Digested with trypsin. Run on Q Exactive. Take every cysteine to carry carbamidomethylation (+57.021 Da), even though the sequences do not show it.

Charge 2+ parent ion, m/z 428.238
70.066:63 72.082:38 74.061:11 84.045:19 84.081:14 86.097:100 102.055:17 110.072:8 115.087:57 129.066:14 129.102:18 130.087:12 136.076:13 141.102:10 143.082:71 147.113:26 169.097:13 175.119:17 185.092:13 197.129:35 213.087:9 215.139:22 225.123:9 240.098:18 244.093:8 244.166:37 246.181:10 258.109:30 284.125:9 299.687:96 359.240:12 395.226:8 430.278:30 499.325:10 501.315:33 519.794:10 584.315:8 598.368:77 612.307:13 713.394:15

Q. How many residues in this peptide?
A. Peptide length = 9 residues.

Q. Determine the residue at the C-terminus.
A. R = arginine.

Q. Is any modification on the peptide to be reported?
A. The answer is no.

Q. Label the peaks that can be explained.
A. 175.119 -> y1, 359.240 -> y3, 430.278 -> y4, 501.315 -> y5, 598.368 -> y6, 299.687 -> y6++, 713.394 -> y7, 143.082 -> b2, 258.109 -> b3, 240.098 -> b3-H2O, 115.087 -> a2, 141.102 -> internal PA-CO, 169.097 -> internal PA, 185.092 -> internal DP-CO, 213.087 -> internal DP, 284.125 -> internal ADP, 70.066 -> imm P, 86.097 -> imm L/I

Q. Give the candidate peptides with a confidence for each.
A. AADPAAALR
Chance of being right: 99%
Next best: none found

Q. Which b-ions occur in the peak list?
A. b2 and b3.

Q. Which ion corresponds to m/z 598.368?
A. Peak at m/z 598.368, assigned y6: the last 6 residues (PAAALR), charge 1+.